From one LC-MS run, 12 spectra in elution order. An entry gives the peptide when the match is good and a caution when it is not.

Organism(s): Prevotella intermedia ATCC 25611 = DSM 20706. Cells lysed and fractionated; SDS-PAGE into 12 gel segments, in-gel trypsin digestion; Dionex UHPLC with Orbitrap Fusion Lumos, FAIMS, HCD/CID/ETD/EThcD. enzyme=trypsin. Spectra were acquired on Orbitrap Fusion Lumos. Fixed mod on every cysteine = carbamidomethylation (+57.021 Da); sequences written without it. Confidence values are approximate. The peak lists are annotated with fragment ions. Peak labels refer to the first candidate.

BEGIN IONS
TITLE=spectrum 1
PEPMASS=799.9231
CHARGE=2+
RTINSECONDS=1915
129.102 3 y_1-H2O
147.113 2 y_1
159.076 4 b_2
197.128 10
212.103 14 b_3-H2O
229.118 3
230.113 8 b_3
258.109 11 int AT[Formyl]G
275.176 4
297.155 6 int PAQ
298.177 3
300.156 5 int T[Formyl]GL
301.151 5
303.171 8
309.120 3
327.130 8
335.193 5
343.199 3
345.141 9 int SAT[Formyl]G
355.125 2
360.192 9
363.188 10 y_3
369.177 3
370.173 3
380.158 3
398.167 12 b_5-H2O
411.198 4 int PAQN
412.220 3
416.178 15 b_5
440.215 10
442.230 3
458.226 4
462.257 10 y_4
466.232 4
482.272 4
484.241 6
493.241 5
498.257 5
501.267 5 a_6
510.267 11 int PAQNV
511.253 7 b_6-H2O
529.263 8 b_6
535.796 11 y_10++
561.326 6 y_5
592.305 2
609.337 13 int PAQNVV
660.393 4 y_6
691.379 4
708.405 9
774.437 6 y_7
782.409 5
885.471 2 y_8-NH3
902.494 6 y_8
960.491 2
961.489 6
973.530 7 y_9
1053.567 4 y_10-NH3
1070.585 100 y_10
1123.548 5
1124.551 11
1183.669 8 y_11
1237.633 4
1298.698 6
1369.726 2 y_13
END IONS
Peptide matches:
#1 ASAT[Formyl]GLPAQNVVVSEK [probable, 85%]
PTMs: formylation on T4 | Monoisotopic mass: 1597.8312 Da | Intensity explained: 65% | Bond coverage: 12 of 15 | Taxon: Prevotella intermedia | Order not shown by the fragments: A1-S2, T4-G5, S14-E15

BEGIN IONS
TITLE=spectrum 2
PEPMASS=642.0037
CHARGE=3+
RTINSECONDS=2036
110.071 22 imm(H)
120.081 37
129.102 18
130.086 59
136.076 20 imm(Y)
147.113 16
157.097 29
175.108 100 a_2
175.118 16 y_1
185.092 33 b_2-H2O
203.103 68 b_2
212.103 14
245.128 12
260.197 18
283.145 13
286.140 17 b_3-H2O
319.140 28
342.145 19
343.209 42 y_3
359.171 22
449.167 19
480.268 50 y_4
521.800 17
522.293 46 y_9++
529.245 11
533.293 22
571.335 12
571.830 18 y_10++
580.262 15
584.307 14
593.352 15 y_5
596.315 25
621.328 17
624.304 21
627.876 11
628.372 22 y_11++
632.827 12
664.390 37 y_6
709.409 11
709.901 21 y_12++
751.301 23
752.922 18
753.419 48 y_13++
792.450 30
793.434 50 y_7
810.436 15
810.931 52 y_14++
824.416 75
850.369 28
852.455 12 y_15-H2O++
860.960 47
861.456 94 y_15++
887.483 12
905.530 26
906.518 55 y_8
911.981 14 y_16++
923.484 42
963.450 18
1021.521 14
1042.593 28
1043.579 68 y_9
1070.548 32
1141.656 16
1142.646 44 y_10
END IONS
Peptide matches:
#1 TTTDSYIVHLQ[Deamidated]AIHPAR [secure, 98%]
PTMs: deamidation on Q11 | Monoisotopic mass: 1922.9850 Da | Intensity explained: 51% | Bond coverage: 15 of 16 | Order not shown by the fragments: P15-A16

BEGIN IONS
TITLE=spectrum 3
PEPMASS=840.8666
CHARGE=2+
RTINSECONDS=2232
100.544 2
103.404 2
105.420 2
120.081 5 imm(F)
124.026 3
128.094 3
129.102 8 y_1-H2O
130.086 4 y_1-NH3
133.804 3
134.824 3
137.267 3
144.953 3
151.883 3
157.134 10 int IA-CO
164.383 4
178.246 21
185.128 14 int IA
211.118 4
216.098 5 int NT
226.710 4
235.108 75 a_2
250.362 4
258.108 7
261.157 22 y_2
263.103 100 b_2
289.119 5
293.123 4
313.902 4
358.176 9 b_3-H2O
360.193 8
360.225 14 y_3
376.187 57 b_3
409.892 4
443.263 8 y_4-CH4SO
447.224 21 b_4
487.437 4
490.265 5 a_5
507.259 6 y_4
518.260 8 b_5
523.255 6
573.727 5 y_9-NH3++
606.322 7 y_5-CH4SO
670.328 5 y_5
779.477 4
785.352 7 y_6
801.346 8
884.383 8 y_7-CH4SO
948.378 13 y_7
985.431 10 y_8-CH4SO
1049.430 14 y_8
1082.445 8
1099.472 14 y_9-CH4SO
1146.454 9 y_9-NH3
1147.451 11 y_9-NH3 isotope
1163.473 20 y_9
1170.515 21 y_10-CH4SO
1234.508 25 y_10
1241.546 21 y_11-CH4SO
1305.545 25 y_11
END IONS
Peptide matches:
#1 DFIAANTM[Dioxidation]DYM[Oxidation]VNK [probable, 90%]
PTMs: dioxidation on M8 and oxidation on M11 | Monoisotopic mass: 1679.7171 Da | Intensity explained: 82% | Bond coverage: 11 of 13 | Order not shown by the fragments: D1-F2, N13-K14

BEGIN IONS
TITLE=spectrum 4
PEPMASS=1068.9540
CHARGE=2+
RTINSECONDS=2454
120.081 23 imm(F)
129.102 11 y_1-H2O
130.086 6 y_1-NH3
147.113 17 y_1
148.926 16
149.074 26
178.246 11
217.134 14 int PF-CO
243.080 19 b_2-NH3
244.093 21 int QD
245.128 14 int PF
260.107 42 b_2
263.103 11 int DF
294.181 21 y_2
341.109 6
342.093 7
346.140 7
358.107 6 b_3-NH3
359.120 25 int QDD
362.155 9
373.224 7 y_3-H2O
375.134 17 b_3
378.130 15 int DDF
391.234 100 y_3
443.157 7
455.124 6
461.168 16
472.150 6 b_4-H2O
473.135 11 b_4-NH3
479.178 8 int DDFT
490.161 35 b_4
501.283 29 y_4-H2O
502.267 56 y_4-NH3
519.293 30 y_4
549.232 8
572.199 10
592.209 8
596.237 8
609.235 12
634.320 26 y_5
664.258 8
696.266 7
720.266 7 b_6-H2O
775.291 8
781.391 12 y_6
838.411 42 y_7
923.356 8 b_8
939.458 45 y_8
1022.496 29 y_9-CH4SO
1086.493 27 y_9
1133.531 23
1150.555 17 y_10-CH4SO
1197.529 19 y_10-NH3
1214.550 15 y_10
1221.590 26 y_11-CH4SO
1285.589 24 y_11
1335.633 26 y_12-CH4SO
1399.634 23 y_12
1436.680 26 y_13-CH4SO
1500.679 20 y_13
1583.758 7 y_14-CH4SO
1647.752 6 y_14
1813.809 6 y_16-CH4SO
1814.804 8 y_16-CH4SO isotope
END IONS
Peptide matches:
#1 MQDDFTNAQM[Oxidation]TGFDQPFK [secure, 99%]
PTMs: oxidation on M10 | Monoisotopic mass: 2135.8928 Da | Intensity explained: 83% | Bond coverage: 16 of 17 | Peptide ends: one end was not made by the enzyme | Order not shown by the fragments: M1-Q2

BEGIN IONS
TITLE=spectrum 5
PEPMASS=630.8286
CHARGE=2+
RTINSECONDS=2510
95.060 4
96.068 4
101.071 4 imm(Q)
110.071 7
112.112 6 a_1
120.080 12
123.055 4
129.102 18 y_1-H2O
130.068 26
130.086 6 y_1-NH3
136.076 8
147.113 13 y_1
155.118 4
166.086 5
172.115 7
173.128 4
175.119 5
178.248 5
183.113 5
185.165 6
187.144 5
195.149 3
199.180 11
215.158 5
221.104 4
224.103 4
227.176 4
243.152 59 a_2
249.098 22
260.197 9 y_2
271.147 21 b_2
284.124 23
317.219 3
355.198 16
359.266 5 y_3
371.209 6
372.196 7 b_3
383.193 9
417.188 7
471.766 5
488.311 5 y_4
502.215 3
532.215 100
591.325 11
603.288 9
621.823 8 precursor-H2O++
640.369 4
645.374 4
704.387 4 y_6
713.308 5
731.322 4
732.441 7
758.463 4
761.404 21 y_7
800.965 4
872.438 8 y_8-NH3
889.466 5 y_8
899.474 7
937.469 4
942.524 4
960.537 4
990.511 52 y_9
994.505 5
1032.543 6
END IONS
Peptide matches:
#1 [Delta:H(2)C(2)]-IMTQGTDEVIK [favoured, 80%]

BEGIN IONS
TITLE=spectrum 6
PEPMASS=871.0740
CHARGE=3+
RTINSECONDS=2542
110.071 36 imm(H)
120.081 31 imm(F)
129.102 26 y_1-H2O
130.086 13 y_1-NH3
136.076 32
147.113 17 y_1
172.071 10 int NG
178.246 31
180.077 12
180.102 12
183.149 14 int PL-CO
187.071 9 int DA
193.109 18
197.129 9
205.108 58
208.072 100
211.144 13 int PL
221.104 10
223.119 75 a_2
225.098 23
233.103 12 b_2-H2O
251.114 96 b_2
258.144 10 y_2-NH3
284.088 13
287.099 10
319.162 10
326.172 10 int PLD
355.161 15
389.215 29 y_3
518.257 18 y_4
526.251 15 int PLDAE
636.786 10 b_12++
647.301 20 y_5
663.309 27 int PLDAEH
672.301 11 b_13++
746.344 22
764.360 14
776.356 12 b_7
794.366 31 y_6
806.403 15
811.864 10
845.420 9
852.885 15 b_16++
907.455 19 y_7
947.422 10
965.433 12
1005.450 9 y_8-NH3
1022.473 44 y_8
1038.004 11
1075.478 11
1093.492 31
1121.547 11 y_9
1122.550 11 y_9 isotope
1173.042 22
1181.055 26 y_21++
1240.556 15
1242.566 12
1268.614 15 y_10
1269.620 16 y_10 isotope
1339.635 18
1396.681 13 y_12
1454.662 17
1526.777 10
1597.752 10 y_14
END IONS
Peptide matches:
#1 [Delta:H(2)C(2)]-SHPLDAEHTSNGAFVDLFEENQK [favoured, 75%]

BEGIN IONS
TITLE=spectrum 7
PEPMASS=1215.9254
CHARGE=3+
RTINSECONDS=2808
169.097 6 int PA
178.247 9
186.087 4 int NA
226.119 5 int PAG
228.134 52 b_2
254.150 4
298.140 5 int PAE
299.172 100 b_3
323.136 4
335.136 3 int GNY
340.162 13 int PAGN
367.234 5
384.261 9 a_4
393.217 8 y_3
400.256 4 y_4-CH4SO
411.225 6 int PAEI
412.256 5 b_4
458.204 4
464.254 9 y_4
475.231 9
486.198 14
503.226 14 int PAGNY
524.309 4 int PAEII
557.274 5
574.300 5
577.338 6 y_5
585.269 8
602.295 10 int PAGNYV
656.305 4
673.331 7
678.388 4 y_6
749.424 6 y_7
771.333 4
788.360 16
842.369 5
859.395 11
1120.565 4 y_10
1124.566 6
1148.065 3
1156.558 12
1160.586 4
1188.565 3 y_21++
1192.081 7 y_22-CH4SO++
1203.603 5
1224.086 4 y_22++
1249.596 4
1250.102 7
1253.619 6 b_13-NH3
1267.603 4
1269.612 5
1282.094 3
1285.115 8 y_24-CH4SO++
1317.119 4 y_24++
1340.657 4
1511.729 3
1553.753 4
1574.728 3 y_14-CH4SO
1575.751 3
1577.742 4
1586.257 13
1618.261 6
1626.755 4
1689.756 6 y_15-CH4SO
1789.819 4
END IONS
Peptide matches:
#1 INALPAGNYVADAPAEIIVDMSHM[Dioxidation]QNEATLAM[Oxidation]VK [outside chance, 20%]
#2 INALPAGNYVADAPAEIIVDM[Dioxidation]SHMQNEATLAM[Oxidation]VK [outside chance, 20%]
Too few site-determining ions to place the modification firmly.

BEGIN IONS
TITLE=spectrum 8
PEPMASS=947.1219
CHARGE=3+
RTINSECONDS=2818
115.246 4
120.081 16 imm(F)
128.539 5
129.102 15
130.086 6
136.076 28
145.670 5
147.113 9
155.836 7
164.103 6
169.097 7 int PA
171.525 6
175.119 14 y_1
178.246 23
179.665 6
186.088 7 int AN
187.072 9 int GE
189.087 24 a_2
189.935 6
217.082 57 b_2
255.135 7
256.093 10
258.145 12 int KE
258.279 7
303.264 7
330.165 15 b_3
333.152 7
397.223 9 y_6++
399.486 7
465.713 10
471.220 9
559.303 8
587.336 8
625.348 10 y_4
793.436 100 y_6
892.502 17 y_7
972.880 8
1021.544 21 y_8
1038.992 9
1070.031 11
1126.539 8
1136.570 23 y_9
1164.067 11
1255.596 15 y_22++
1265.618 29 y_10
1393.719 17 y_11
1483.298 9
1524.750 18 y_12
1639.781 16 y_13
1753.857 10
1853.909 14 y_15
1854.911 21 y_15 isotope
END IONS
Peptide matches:
#1 SELGEGEANVTLDMKEDEVPAFFK[Formyl]R [probable, 85%]
PTMs: formylation on K24 | Monoisotopic mass: 2838.3382 Da | Intensity explained: 63% | Bond coverage: 13 of 24 | Order not shown by the fragments: S1-E2, G4-V10, T11-L12, P20-A21, F22-K24

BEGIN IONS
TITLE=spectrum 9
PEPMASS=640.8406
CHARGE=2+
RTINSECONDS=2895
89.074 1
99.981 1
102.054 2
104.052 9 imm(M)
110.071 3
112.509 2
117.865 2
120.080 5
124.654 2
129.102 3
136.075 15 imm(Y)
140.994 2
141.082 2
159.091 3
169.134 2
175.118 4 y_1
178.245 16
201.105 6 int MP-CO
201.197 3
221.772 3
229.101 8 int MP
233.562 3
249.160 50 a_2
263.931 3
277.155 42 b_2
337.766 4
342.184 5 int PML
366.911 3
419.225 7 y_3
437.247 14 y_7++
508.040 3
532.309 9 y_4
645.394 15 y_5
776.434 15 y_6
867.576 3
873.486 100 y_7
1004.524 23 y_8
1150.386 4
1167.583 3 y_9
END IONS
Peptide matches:
#1 LYMPMLITE[Methyl]R [probable, 90%]
PTMs: methylation on E9 | Monoisotopic mass: 1279.6669 Da | Intensity explained: 81% | Bond coverage: 8 of 9 | Order not shown by the fragments: T8-E9

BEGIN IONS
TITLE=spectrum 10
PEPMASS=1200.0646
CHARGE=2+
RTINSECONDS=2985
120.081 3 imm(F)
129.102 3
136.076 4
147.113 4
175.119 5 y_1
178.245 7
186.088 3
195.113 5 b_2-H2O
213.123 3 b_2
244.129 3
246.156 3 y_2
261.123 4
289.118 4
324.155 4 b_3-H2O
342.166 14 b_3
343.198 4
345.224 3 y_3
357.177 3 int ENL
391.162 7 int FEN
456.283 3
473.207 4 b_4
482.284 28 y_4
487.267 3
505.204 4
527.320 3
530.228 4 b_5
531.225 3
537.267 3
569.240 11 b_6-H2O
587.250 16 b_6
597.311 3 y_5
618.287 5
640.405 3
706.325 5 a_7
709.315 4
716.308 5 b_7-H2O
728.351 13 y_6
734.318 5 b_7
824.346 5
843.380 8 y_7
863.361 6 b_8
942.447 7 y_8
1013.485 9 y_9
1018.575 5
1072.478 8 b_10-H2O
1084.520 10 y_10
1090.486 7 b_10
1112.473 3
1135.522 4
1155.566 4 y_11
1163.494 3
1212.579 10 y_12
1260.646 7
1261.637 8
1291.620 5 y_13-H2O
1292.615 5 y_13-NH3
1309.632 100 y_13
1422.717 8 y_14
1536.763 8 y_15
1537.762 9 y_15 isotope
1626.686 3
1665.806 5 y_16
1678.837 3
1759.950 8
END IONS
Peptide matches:
#1 [Acetyl]-LGEMGGFENLPGAAAVDMDHVAR [favoured, 80%]

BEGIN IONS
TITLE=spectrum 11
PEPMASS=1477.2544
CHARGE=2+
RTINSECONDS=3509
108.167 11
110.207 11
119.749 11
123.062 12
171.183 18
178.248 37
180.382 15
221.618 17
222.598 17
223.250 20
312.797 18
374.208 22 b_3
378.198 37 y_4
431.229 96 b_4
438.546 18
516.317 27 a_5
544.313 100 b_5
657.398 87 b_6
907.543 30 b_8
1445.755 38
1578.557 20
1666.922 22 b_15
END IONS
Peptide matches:
#1 [Delta:H(2)C(2)]-IAYGLIIHPITGDIYVM[Oxidation]DATNYVSSGK [uncertain, 40%]

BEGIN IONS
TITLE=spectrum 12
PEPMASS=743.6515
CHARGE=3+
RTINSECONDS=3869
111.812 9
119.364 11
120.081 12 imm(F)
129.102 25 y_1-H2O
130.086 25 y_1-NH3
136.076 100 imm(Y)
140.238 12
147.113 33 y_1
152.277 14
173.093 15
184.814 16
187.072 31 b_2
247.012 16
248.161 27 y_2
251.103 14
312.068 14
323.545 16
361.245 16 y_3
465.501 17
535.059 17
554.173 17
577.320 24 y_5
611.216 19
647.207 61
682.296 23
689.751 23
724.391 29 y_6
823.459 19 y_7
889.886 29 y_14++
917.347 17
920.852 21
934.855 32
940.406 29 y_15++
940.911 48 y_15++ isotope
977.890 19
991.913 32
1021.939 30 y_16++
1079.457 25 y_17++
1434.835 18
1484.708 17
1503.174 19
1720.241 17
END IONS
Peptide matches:
#1 ADYTDEQWMDIVFSELTK with a calcium ion in place of two protons (+37.947 Da) (unlocalised) [probable, 90%]